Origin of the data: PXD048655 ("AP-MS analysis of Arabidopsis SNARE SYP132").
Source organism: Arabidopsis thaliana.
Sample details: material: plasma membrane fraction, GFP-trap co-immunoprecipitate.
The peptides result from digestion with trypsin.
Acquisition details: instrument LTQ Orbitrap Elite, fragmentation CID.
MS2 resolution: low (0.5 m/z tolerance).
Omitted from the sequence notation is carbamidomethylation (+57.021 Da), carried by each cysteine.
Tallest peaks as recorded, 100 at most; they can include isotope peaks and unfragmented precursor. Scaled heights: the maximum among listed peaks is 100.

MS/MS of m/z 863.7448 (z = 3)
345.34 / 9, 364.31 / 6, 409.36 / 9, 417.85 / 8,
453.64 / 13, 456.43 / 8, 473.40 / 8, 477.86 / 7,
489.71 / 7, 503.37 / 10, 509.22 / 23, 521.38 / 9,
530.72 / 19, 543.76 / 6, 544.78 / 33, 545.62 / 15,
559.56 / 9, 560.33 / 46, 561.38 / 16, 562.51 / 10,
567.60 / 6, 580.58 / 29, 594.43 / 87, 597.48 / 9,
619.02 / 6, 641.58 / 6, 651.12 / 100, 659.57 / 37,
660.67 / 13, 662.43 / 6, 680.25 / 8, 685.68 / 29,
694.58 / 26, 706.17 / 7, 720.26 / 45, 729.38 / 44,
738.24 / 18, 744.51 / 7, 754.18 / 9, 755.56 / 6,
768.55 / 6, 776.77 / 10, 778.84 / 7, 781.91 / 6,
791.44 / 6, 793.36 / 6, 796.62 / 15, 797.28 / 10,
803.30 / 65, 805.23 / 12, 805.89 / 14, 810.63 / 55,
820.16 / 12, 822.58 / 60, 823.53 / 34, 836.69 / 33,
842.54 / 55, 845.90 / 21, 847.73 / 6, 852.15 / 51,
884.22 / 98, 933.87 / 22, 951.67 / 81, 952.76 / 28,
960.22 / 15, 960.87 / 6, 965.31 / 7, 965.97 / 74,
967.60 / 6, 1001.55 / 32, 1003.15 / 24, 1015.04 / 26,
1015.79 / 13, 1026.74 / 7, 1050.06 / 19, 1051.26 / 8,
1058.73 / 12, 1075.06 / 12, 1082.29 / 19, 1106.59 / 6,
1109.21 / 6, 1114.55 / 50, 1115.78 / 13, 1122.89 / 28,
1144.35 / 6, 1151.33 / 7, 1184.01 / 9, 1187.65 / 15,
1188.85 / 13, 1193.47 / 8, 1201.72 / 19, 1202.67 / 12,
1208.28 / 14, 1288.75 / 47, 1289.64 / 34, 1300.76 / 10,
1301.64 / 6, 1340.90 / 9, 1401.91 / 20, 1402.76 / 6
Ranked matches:
- QAPMGTGTHHAVLSSYEYVSQGLR | fairly high
Mods: none | Elemental formula: C112H173N33O36S | Matched intensity: 34% | Bonds covered: 12 of 23 | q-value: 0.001
Fragment assignments:
345.34  y3
473.40  y4
560.33  y5
659.57  y6
822.58  y7
951.67  y8
1114.55  y9
1201.72  y10
1288.75  y11
1401.91  y12
744.51  b8
820.16  b16(2+)
965.97  b18(2+)
1015.79  b19(2+)
1208.28  b23(2+)
456.43  y4-NH3
641.58  y6-H2O
1001.55  b10-NH3
1050.06  b20-H2O(2+)
561.38  y5+i
660.67  y6+i
823.53  y7+i
952.76  y8+i
1202.67  y10+i
1289.64  y11+i
1402.76  y12+i